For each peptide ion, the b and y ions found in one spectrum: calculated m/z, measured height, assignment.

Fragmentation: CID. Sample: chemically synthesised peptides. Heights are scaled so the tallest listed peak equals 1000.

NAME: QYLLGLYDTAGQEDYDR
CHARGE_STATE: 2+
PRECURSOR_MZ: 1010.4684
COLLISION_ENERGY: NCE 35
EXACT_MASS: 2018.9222
#M/Z,Rel. Int.,Ion
1332.534,1000,y11
882.359,802,y7
1502.639,714,y13
1169.471,692,y10
1054.444,433,y9
953.396,353,y8
1615.724,221,y14
697.279,204,y5
1445.618,180,y12
966.493,154,b8
1138.578,146,b10
405.213,146,b3
688.403,134,b6
825.337,127,y6
568.236,119,y4
864.907,118,y15^2
851.466,117,b7
808.365,116,y14^2
453.209,113,y3
1728.807,82,y15
518.297,63,b4
1323.658,59,b12
1452.701,55,b13
1067.541,52,b9
575.319,51,b5
1567.728,49,b14
1845.818,41,b16
1195.599,41,b11
946.439,39,y16^2
1730.791,36,b15
723.313,18,y12^2
751.823,18,y13^2
666.771,15,y11^2
292.129,13,b2
585.239,7,y10^2
290.146,6,y2
1891.871,2,y16
477.202,1,y8^2

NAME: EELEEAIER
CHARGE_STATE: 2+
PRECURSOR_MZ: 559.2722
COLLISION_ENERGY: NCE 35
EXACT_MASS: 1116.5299
#M/Z,Rel. Int.,Ion
617.325,1000,y5
488.283,956,y4
417.246,947,y3
304.162,785,y2
746.368,605,y6
430.230,573,y7^2
701.299,531,b6
175.119,399,y1
943.425,381,b8
859.452,291,y7
501.219,259,b4
372.177,256,b3
259.092,182,b2
373.688,143,y6^2
494.751,136,y8^2
630.262,135,b5
814.383,86,b7
988.495,63,y8
309.166,31,y5^2

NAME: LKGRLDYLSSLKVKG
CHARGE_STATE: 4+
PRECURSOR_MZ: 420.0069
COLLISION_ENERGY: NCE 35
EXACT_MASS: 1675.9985
#M/Z,Rel. Int.,Ion
497.800,1000,y9^2
718.417,954,y13^2
718.446,954,y7
342.214,647,b6^2
431.298,411,y4
631.414,407,y6
359.727,407,y7^2
423.745,342,b7^2
544.382,300,y5
534.663,288,b14^3
567.319,281,b10^2
303.203,281,y3
523.803,272,b9^2
408.240,245,y11^3
242.186,244,b2
491.964,169,b13^3
316.211,167,y6^2
460.273,137,y12^3
272.694,129,y5^2
204.134,128,y2
228.158,125,b4^2
228.478,125,b6^3
555.314,120,y10^2
623.861,118,b11^2
683.420,93,b6
370.545,85,y10^3
349.538,76,b9^3
611.856,66,y11^2
216.152,59,y4^2
378.549,53,b10^3
332.203,51,y9^3
846.483,44,b7
687.909,41,b12^2
737.443,41,b13^2
211.143,37,y6^3
455.309,30,b4
299.208,30,b3
831.530,29,y8
182.132,19,y5^3
959.567,15,b8
1133.631,13,b10
994.593,12,y9
240.153,12,y7^3
689.906,9,y12^2
152.105,5,y3^2
190.136,3,b5^3
782.464,2,y14^2
150.108,1,b3^2

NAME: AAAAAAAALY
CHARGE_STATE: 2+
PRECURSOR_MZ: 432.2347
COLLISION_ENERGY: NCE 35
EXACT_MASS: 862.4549
#M/Z,Rel. Int.,Ion
579.314,1000,y6
285.156,662,b4
682.388,202,b9
182.081,132,y1
437.239,64,y4
356.193,63,b5
508.277,59,y5
295.165,45,y2
569.304,41,b8
498.267,33,b7
366.202,24,y3
721.388,6,y8
143.081,5,b2
214.119,4,b3
650.351,4,y7
427.230,1,b6
792.425,1,y9

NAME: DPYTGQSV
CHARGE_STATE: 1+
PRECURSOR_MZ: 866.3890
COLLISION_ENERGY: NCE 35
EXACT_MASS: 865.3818
#M/Z,Rel. Int.,Ion
662.278,1000,b6
749.310,781,b7
477.198,262,b4
491.246,236,y5
654.309,147,y6
534.219,123,b5
376.150,107,b3
751.362,75,y7
333.177,16,y3
390.198,10,y4

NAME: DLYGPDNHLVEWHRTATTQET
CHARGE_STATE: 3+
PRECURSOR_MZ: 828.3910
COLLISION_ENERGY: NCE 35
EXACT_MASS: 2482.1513
#M/Z,Rel. Int.,Ion
1046.496,1000,y18^2
788.863,580,b13^2
1128.027,521,y19^2
1017.985,493,y17^2
1118.032,145,b19^2
911.945,84,y15^2
912.385,84,b8
1182.554,77,b20^2
615.797,61,y10^2
952.956,58,b16^2
1054.003,42,b18^2
449.203,40,b4
1044.507,38,y9
907.448,29,y8
866.913,29,b14^2
392.182,26,b3
969.459,26,y16^2
680.318,25,y11^2
1253.580,23,b11
1025.469,19,b9
751.347,18,y7
720.333,17,b12^2
775.326,17,b7
854.924,17,y14^2
786.394,15,y13^2
661.283,14,b6
917.437,14,b15^2
729.852,14,y12^2
1124.537,14,b10
579.262,13,y5
522.757,9,y9^2
1359.629,9,y11
478.214,8,y4
627.293,8,b11^2
1230.586,8,y10
377.167,7,y3
650.299,6,y6
1439.659,5,b12
249.108,4,y2
1458.697,4,y12
562.772,3,b10^2
1184.569,3,y20^2
513.238,3,b9^2
454.228,2,y8^2
1571.781,1,y13
546.256,1,b5
1576.718,1,b13
456.696,1,b8^2
1708.840,1,y14
1732.819,1,b14

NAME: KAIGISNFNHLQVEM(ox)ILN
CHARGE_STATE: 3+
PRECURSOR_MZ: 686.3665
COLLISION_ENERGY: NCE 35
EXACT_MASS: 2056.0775
#M/Z,Rel. Int.,Ion
963.019,1000,b17^2
906.477,875,b16^2
849.935,282,b15^2
776.418,55,b14^2
711.896,40,b13^2
662.362,30,b12^2
246.145,23,y2
556.792,16,y9^2
635.307,13,y5
506.264,10,y4
831.472,8,b8
570.361,7,b6
734.375,6,y6
613.814,6,y10^2
359.229,6,y3
945.515,5,b9
483.329,5,b5
862.434,5,y7
473.261,4,b9^2
929.480,3,y16^2
844.427,3,y14^2
1112.577,2,y9
975.518,2,y8
744.369,2,y12^2
242.168,1,b5^2
313.223,1,b3
370.245,1,b4
416.240,1,b8^2
1082.574,1,b10
1226.620,1,y10
1195.658,1,b11
200.139,1,b2
687.348,1,y11^2
1323.717,1,b12
1422.785,1,b13
1551.828,1,b14